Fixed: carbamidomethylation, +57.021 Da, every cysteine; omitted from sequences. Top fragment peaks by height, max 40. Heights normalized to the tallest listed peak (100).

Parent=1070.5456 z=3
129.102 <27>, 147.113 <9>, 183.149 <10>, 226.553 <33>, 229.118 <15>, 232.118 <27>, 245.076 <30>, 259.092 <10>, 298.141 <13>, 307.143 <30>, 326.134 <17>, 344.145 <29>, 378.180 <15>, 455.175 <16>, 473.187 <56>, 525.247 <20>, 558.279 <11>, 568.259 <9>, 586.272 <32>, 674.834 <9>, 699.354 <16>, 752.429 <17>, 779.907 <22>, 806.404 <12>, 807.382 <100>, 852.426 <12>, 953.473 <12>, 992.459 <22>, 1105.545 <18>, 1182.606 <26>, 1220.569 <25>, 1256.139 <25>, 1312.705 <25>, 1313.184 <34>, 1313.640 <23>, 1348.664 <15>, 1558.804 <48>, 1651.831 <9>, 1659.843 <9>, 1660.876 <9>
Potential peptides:
  EDVEILFGKDYQLTPIKDLGQPGQFACK (99%)
Theoretical neutral mass: 3208.6115 Da | Mass error: +1.1 ppm | Matched intensity: 74% | Bonds covered: 17 of 27 | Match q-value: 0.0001 | From protein: Phosphate propanoyltransferase (Ferpe_1605, H9UDS1) | Protein positions: 22-49 | Taxon: Fervidobacterium pennivorans | Neutral mass: 3208.615 Da | Residues the ladder does not order: E1-D2, G8-L13, P15-I16, G20-Q21, P22-Q24
Assigned peaks:
y1: 147.11
y2: 307.14
y3: 378.18
y4: 525.25
y7: 807.38
y9: 992.46
y10: 1105.55
y11: 1220.57
y12: 1348.66
y12²⁺: 674.83
y14: 1558.80
y14²⁺: 779.91
y15: 1659.84
y21²⁺: 1182.61
y22²⁺: 1256.14
b2: 245.08
b3: 344.15
b4: 473.19
b5: 586.27
b6: 699.35
b14: 1651.83
y1-H2O: 129.10
b3-H2O: 326.13
b4-H2O: 455.18
b5-H2O: 568.26
a5: 558.28
int. VE: 229.12

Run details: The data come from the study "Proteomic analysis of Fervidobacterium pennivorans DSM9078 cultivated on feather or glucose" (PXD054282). The analysed material came from Fervidobacterium pennivorans DSM 9078. The sample: strain: DSM 9078; genome: CP003260. Digestion enzyme: trypsin. The measurements were made on Orbitrap Exploris 480.